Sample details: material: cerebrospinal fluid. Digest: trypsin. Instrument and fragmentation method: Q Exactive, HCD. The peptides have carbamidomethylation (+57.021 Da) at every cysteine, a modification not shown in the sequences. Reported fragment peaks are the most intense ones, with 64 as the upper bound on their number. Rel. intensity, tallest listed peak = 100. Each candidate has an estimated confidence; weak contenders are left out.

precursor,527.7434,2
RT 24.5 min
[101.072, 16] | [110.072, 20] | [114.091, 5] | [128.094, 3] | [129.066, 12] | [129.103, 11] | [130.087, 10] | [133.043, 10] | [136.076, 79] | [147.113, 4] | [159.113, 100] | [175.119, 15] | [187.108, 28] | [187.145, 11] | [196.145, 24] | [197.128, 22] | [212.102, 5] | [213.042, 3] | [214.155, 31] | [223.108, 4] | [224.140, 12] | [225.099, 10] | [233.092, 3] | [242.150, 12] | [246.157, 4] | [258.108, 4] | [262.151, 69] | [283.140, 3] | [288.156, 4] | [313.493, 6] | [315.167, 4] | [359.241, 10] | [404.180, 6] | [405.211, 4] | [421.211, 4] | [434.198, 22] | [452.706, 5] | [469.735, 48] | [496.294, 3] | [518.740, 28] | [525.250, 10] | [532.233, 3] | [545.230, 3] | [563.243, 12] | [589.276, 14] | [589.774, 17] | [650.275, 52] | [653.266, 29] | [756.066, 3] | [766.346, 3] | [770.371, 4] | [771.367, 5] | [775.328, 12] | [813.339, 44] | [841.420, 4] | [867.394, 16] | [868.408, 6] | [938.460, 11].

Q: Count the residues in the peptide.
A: It has 9 residues.

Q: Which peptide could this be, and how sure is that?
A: {"QLYSEGDSR": "high, 99%"}

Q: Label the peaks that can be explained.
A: [(101.072, "a1"), (136.076, "immonium Y"), (175.119, "y1"), (214.155, "a2"), (224.140, "b2-H2O"), (242.150, "b2"), (262.151, "y2"), (405.211, "b3"), (434.198, "y4"), (518.740, "p-H2O^2"), (545.230, "y5-H2O"), (563.243, "y5"), (650.275, "y6"), (775.328, "b7-H2O"), (813.339, "y7")]

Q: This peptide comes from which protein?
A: Extracellular matrix protein 2 (ECM2, A0A5F7ZDN1), residues 215 to 223; number of other genes with the same peptide: 1.

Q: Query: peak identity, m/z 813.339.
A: The ion y7 accounts for m/z 813.339: the last 7 residues (YSEGDSR), charge 1+.

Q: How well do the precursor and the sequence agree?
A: The theoretical value, m/z 527.7436, yields a relative error of -0.4 ppm.

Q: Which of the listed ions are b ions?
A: b2 and b3.